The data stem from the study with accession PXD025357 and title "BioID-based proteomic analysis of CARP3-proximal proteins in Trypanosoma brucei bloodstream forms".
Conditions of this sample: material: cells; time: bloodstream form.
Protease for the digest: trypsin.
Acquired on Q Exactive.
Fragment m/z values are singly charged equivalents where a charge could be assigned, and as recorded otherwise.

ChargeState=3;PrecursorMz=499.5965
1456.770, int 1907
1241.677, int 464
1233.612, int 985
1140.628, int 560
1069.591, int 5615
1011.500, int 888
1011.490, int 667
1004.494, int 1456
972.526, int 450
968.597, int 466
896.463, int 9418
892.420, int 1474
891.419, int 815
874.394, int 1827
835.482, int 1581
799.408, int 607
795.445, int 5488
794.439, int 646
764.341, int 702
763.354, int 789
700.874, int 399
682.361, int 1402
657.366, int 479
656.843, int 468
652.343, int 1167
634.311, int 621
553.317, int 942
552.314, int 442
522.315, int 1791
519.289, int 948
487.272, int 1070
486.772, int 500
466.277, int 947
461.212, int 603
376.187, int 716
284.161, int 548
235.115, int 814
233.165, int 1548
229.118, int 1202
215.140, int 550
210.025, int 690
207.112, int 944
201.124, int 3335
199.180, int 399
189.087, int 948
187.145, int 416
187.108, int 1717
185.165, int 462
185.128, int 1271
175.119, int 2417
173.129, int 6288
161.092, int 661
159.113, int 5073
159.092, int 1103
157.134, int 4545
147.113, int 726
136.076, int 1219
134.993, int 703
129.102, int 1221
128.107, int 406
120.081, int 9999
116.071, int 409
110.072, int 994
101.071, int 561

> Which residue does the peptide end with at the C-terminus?
Residue: arginine (R).

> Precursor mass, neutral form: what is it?
1495.768 Da = 3 × (m/z − 1.00728).

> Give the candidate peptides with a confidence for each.
ALSTLDPFADKYR [99%]

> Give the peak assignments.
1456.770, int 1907 unknown
1241.677, int 464 unknown
1233.612, int 985 unknown
1140.628, int 560 unknown
1069.591, int 5615 unknown
1011.500, int 888 unknown
1011.490, int 667 y8
1004.494, int 1456 unknown
972.526, int 450 unknown
968.597, int 466 unknown
896.463, int 9418 y7
892.420, int 1474 unknown
891.419, int 815 unknown
874.394, int 1827 unknown
835.482, int 1581 unknown
799.408, int 607 y6
795.445, int 5488 unknown
794.439, int 646 unknown
764.341, int 702 unknown
763.354, int 789 unknown
700.874, int 399 unknown
682.361, int 1402 unknown
657.366, int 479 unknown
656.843, int 468 unknown
652.343, int 1167 y5
634.311, int 621 unknown
553.317, int 942 unknown
552.314, int 442 unknown
522.315, int 1791 unknown
519.289, int 948 unknown
487.272, int 1070 unknown
486.772, int 500 unknown
466.277, int 947 y3
461.212, int 603 unknown
376.187, int 716 unknown
284.161, int 548 unknown
235.115, int 814 unknown
233.165, int 1548 unknown
229.118, int 1202 unknown
215.140, int 550 unknown
210.025, int 690 unknown
207.112, int 944 unknown
201.124, int 3335 unknown
199.180, int 399 unknown
189.087, int 948 unknown
187.145, int 416 unknown
187.108, int 1717 unknown
185.165, int 462 unknown
185.128, int 1271 b2
175.119, int 2417 y1
173.129, int 6288 unknown
161.092, int 661 unknown
159.113, int 5073 unknown
159.092, int 1103 unknown
157.134, int 4545 a2
147.113, int 726 unknown
136.076, int 1219 imm. Y
134.993, int 703 unknown
129.102, int 1221 unknown
128.107, int 406 unknown
120.081, int 9999 imm. F
116.071, int 409 unknown
110.072, int 994 unknown
101.071, int 561 unknown

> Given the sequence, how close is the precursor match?
The mass error is +0.4 ppm, as the calculated m/z is 499.5963.

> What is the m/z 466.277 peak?
m/z 466.277 is labelled y3, which refers to the last 3 residues (KYR), charge 1+.

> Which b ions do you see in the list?
b2.